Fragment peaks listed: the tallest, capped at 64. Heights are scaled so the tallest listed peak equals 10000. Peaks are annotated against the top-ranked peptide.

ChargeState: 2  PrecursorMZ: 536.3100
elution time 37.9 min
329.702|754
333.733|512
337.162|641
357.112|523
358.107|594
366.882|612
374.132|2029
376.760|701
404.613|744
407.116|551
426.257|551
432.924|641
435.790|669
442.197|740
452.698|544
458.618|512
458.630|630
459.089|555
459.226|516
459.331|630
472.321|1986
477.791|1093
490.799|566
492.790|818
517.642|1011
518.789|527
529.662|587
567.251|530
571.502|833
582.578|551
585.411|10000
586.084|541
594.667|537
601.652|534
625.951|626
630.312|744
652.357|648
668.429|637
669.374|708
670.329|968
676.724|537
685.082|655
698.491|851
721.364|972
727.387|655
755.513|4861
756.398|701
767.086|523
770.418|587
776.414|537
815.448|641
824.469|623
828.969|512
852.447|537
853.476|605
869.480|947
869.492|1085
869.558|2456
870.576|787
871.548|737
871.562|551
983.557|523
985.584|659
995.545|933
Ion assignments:
| m/z | ion |
|---|---|
| 585.411 | y5 |
| 755.513 | y7 |
| 869.558 | y8 |
| 374.132 | b4 |
| 472.321 | y4 |
| 869.480 | b8 |
| 698.491 | y6 |
| 492.790 | y9(2+) |
| 756.398 | b7 |
| 852.447 | b8-NH3 |
Top candidate: SDNGIIRLLA [99%]
Modified residues: none | Formula: C46H82N14O15 | Mass error: -2.8 ppm | Bonds covered: 8 of 9 | Source protein: WD repeat-containing protein 81 (Wdr81, Q5ND34) | Protein's organism: Mus musculus | Precursor neutral mass: 1070.605 Da

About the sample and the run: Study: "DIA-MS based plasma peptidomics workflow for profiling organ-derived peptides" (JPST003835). Sample origin: Mus musculus. The study builds a DIA-MS peptidomics workflow for mouse plasma, using organ-derived peptides to make empirical spectral libraries. Peptide extracts from plasma and eleven organs were acquired by DDA and DIA, used to build libraries, and then applied to plasma DIA data. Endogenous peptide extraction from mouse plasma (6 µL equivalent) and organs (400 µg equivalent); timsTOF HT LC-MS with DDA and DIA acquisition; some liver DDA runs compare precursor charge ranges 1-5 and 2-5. Recorded for this sample: material: liver; extract: endogenous peptide extract. Keep in mind that nobody digested this sample with a protease before measuring it. Data were collected on timsTOF HT.